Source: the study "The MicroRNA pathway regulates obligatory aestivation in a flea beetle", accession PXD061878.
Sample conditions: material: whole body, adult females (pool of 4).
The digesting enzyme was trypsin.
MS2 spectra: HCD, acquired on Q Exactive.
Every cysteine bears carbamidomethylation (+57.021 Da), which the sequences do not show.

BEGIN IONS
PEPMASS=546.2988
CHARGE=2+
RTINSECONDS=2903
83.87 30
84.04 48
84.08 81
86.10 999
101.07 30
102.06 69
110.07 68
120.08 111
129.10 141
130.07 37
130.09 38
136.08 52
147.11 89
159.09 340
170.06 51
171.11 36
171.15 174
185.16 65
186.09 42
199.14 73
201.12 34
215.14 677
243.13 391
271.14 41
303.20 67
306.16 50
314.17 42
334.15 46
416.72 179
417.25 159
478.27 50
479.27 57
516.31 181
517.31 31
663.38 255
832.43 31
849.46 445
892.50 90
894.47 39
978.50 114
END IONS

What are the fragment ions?
84.04 [imm. E-H2O], 84.08 [imm. K-NH3], 86.10 [imm. L/I], 102.06 [imm. E], 120.08 [imm. F], 129.10 [y1-H2O], 130.09 [y1-NH3], 147.11 [y1], 159.09 [imm. W], 215.14 [a2], 243.13 [b2], 271.14 [internal VNG], 303.20 [y3], 306.16 [internal WF-CO], 334.15 [internal WF], 416.72 [y7-NH3++], 417.25 [y4], 516.31 [y5], 663.38 [y6], 832.43 [y7-NH3], 849.46 [y7], 978.50 [y8]

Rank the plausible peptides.
IEWFVNGVK
Confidence: 0.99